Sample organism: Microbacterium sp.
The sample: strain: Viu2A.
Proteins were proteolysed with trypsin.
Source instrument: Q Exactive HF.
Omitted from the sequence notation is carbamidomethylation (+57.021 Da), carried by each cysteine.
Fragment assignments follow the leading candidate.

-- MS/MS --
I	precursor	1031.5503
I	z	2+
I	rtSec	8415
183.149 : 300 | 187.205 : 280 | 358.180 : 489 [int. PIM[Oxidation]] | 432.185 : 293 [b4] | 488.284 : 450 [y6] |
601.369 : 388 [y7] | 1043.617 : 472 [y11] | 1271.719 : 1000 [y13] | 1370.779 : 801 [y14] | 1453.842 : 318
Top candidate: GYNPIM[Oxidation]VDLSELLLGGGGIK (high)
Molecular formula: C92H152N22O29S | Theoretical neutral mass: 2061.0816 Da | Explained intensity: 81% | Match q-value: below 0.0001 | From protein: Amidinotransferase (F6W70_01740, A0A4Y4BAQ2) | Residues: 263-282 | Precursor neutral mass: 2061.086 Da | Stretches of unproven order: G1-P4, I5-M6, D8-L9, S10-L13, G15-K20